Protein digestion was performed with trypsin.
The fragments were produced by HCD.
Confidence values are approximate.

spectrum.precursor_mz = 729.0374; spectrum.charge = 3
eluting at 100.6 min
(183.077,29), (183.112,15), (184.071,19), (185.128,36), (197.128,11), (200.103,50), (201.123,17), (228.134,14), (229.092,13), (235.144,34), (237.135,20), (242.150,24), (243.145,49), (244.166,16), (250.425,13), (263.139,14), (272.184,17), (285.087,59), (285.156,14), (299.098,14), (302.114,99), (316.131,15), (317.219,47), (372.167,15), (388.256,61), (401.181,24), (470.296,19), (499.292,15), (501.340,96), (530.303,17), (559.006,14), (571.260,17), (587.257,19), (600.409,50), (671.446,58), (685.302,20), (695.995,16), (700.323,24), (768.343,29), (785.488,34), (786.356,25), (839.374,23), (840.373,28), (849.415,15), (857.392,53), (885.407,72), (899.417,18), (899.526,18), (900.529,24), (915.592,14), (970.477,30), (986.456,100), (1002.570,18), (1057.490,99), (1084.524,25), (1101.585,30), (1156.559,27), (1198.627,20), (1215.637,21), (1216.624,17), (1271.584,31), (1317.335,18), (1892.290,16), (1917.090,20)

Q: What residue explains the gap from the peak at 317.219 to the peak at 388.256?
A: A difference of 71.037 is observed; it matches alanine (A), residue mass 71.037.

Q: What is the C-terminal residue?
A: Lysine, symbol K.

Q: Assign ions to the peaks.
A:
501.340 y5+
388.256 y4+
671.446 y7+
857.392 b8+
600.409 y6+
200.103 b2+
317.219 y3+
185.128 internal AL
785.488 y8+
1101.585 y11+
970.477 b9+
768.343 b7-H2O+
183.077 b2-NH3+
840.373 b8-NH3+
786.356 b7+
1084.524 b10+
242.150 internal LAG
839.374 b8-H2O+
1215.637 y12+
685.302 b6+
899.526 y9+
571.260 b5+
372.167 internal YAH
285.156 internal NAV
228.134 internal LN
229.092 internal NN

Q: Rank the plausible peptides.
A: AQYAHNTALNSDNNAVLAGLK [almost certain]